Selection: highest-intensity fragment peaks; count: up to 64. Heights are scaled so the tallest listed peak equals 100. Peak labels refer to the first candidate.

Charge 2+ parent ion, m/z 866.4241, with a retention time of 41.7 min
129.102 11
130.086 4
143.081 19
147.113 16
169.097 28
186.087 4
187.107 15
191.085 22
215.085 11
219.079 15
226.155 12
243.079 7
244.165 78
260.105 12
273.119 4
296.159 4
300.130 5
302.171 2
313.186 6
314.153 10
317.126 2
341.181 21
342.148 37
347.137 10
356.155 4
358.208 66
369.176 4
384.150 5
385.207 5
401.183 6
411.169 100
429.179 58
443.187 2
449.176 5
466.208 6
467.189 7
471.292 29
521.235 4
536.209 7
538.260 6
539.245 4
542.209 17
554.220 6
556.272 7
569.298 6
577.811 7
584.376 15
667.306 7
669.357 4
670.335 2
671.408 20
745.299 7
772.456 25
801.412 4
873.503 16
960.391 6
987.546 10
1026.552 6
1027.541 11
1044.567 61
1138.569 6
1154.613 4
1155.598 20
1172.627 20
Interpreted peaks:
147.113 → y1 +K
244.165 → y2 +P
358.208 → y3 +N
471.292 → y4 +I
584.376 → y5 +I
671.408 → y6 +S
772.456 → y7 +T
873.503 → y8 +T
987.546 → y9 +N
1044.567 → y10 +G
1172.627 → y11 +Q
243.079 → b2 +C[Pyro-carbamidomethyl]V
342.148 → b3 +V
429.179 → b4 +S
745.299 → b7 +MQG
960.391 → b9 +NT
129.102 → y1-H2O
130.086 → y1-NH3
226.155 → y2-H2O
341.181 → y3-NH3
1026.552 → y10-H2O
1027.541 → y10-NH3
1154.613 → y11-H2O
1155.598 → y11-NH3
577.811 → y11-H2O^2+
411.169 → b4-H2O
542.209 → b5-H2O
215.085 → a2
314.153 → a3
401.183 → a4
169.097 → VS-H2O internal
186.087 → QG internal
187.107 → VS internal
191.085 → SM-CO internal
219.079 → SM internal
260.105 → MQ internal
273.119 → GNT internal
300.130 → QGN internal
302.171 → TSI internal
317.126 → MQG internal
347.137 → SMQ internal
Matches:
1. C[Pyro-carbamidomethyl]VVSMQGNTTSIINPK	more likely than not
Measured neutral mass: 1730.834 Da

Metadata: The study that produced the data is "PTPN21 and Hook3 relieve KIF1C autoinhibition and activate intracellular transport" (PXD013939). Organism: Homo sapiens. For digestion, trypsin was used. Instrument of acquisition: Orbitrap Fusion.